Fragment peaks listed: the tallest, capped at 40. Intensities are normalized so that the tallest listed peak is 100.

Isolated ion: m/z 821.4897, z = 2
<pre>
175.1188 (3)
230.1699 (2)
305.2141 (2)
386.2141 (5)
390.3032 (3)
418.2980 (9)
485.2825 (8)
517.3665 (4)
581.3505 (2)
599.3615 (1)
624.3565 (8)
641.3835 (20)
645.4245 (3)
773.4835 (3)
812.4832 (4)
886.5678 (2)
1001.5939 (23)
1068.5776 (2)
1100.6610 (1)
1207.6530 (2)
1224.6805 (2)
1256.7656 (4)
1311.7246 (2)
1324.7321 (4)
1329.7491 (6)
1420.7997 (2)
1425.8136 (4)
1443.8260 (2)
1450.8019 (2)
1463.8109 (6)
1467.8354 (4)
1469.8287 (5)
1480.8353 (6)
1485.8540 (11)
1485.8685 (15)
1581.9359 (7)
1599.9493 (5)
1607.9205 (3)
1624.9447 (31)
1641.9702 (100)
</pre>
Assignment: [TMTpro]-IVQQLDVRPNR 99%
Modified residues: a TMTpro tag on the N-terminus | Formula: C65[13C]7H125N21[15N]2O20 | Theoretical neutral mass: 1640.9647 Da | Precursor mass error: +0.1 ppm | Share of listed intensity explained: 61% | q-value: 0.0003 | Taxon: Python bivittatus | Residues the ladder does not order: P9-N10
Explained peaks: y1 175.1188, y3 386.2141, y5 641.3835, y10 1224.6805, b1 418.2980, b2 517.3665, b3 645.4245, b4 773.4835, b5 886.5678, b6 1001.5939, b7 1100.6610, b8 1256.7656, y5-NH3 624.3565, y10-NH3 1207.6530, a1 390.3032, p-H2O++ 812.4832, p 1641.9702, whole tag 305.2141

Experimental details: Derived from Python bivittatus. Recorded for this sample: material: heart ventricle tissue; mixed: pooled feeding timepoints (TMT multiplex). The proteins were cleaved with trypsin. Data were collected on Q Exactive HF-X. Fragment peaks have been charge-reduced to 1+ wherever their charge could be determined.